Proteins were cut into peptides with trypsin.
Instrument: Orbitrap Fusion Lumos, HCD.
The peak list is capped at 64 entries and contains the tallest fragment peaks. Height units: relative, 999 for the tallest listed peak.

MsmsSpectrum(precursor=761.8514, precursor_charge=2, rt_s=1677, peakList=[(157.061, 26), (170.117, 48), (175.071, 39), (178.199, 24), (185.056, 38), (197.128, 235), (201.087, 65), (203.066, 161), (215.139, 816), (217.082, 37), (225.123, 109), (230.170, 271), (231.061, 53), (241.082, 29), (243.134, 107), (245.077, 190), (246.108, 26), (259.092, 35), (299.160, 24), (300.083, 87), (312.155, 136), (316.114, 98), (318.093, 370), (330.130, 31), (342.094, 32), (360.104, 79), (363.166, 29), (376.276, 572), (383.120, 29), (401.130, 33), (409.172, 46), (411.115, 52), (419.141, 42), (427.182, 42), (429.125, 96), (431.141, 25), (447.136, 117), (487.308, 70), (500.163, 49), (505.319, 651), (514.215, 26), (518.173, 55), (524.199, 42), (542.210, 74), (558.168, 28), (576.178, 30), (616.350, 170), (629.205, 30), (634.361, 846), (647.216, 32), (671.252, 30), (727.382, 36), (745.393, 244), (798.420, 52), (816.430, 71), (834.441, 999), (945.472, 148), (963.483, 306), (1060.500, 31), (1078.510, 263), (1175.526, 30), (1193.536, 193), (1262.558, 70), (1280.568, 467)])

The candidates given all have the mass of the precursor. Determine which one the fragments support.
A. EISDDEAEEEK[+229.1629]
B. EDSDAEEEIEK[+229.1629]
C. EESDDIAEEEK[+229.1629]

Candidate A. Count the b and y ions that match: 9 for A, 6 for B and 6 for C.

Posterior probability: 99%
Peak labels: 834.441 = y5; 634.361 = y3; 215.139 = a2; 505.319 = y2; 376.276 = y1; 1280.568 = y9; 318.093 = int SDD; 963.483 = y6; 230.170 = intact tag; 1078.510 = y7; 745.393 = y4-H2O; 1193.536 = y8; 245.077 = int DE; 616.350 = y3-H2O; 203.066 = int SD; 945.472 = y6-H2O; 312.155 = b3-H2O; 447.136 = int SDDE; 225.123 = b2-H2O; 243.134 = b2; 316.114 = int DEA; 300.083 = int SDD-H2O; 360.104 = int DDE; 542.210 = b5-H2O; 816.430 = y5-H2O; 487.308 = y2-H2O; 1262.558 = y9-H2O; 201.087 = int EA; 231.061 = int DD; 427.182 = b4-H2O; 175.071 = int SD-CO; 185.056 = int SD-H2O; 217.082 = int DE-CO; 259.092 = int EE; 342.094 = int DDE-H2O; 330.130 = int EAE; 1060.500 = y7-H2O; 1175.526 = y8-H2O; 671.252 = b6-H2O; 241.082 = int EE-H2O; 431.141 = int DDEA